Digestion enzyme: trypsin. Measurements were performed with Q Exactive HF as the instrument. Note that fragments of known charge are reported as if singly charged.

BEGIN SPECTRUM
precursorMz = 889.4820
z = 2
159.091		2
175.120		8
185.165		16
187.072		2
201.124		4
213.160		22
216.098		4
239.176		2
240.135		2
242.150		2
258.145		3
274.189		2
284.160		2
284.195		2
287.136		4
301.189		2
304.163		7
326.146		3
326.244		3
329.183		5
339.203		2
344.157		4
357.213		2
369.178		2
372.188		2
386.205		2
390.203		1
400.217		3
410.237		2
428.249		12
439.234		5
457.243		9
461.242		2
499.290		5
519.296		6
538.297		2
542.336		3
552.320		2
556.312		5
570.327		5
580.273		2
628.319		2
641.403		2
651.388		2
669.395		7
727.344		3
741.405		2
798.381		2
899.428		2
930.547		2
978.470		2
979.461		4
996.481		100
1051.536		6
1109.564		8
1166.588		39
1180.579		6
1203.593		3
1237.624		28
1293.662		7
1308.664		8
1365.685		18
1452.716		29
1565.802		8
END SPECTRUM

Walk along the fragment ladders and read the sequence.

The precursor at m/z 889.4820, charge 2+, has a neutral mass of 1776.949 Da.

y series, reading in from the C-terminus, initial value water plus a proton (19.018):
y1 175.120: +156.102 = R
y2 304.163: +129.043 = E
y4 580.273: +276.110 = maybe E + F; order not shown
y5 727.344: +147.071 = F
y6 798.381: +71.037 = A
y7 899.428: +101.047 = T
y8 996.481: +97.053 = P
y9 1109.564: +113.083 = L/I
y10 1166.588: +57.024 = G
y11 1237.624: +71.036 = A
y12 1308.664: +71.040 = A
y13 1365.685: +57.021 = G
y14 1452.716: +87.031 = S
y15 1565.802: +113.086 = L/I
MH+ - last y ion: 212.15 = maybe L/I + V; order not shown

b ions: N-terminus first, starting mass one proton (1.007):
b2 213.160: +212.153 = maybe L/I + V; order not shown
b3 326.244: +113.084 = L/I
b 669.395: +343.151 = a gap of unknown composition

That gives <gap 212.153>LSGAAGLPTAF<gap 276.110>ER; these steps do not settle the rest. L = Leu or Ile.

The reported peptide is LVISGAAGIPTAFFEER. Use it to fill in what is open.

Gap 212.153 -> LV (212.152)
Gap 276.110 -> FE (276.111)
Its calculated mass is 1776.941 Da, and the precursor gives 1776.949.

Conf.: almost certain
What each peak is: {"y1": 175.120, "a2": 185.165, "internal IS": 201.124, "b2": 213.160, "internal SGA": 216.098, "internal ISG-H2O": 240.135, "internal AGI": 242.150, "internal ISG": 258.145, "y2-NH3": 287.136, "y2": 304.163, "b3": 326.244, "internal ISGA": 329.183, "internal AGIP": 339.203, "internal VISG": 357.213, "y4": 580.273, "a8": 641.403, "b8-H2O": 651.388, "b8": 669.395, "y5": 727.344, "y6": 798.381, "y7": 899.428, "y8-H2O": 978.470, "y8-NH3": 979.461, "y8": 996.481, "y9": 1109.564, "y10": 1166.588, "y11": 1237.624, "y12": 1308.664, "y13": 1365.685, "y14": 1452.716, "y15": 1565.802}